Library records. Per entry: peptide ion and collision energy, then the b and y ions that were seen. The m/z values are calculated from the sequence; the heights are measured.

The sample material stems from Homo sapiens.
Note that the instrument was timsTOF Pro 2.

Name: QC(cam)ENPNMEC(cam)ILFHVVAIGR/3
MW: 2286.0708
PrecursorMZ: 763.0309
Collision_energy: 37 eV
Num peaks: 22
289.096 661 b2
376.232 262 y7²⁺
416.262 848 y4
418.139 812 b3
449.767 504 y8²⁺
506.309 999 y9²⁺
515.330 545 y5
532.182 494 b4
614.398 596 y6
642.866 681 y11²⁺
707.387 474 y12²⁺
743.278 459 b6
751.457 515 y7
772.907 550 y13²⁺
837.347 585 b13²⁺
878.455 500 y15²⁺
886.881 833 b14²⁺
898.526 404 y8
935.477 792 y16²⁺
1011.610 605 y9
1124.694 323 y10
1163.391 343 b9

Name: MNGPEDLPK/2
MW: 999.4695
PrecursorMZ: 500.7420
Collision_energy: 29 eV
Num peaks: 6
244.166 486 y2
601.319 329 y5
698.372 794 y6
755.393 500 y7
854.371 376 b8
869.436 999 y8

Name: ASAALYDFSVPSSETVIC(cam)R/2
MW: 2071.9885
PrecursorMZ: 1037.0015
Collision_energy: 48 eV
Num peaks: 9
335.150 739 y2
414.235 789 b5
577.298 999 b6
648.350 480 y5
926.425 829 b9
951.456 909 y8
1048.509 769 y9
1147.578 989 y10
1234.610 330 y11

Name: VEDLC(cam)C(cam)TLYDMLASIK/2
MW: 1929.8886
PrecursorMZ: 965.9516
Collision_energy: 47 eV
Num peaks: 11
344.145 599 b3
418.266 279 y4
457.229 999 b4
531.350 309 y5
617.260 242 b5
662.391 854 y6
777.417 999 y7
940.481 569 y8
1053.565 388 y9
1154.613 291 y10
1584.674 618 b13

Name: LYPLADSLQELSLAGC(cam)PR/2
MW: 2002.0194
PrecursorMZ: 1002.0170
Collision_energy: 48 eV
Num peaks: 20
374.207 384 b3
432.202 269 y3
487.292 99 b4
489.224 999 y4
558.329 194 b5
560.261 275 y5
673.345 384 y6
673.356 184 b6
760.377 251 y7
760.388 401 b7
873.461 153 y8
873.472 265 b8
1002.504 285 y9
1130.562 330 y10
1130.573 153 b10
1243.646 241 y11
1243.657 347 b11
1330.678 207 y12
1445.705 34 y13
1629.827 398 y15

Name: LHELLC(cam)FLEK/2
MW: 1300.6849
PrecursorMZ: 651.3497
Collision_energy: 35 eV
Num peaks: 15
251.150 281 b2
276.155 366 y2
380.193 999 b3
389.239 224 y3
493.277 362 b4
536.308 362 y4
606.361 332 b5
696.339 450 y5
766.392 372 b6
809.423 152 y6
913.460 322 b7
922.507 349 y7
1026.544 322 b8
1051.549 112 y8
1188.608 457 y9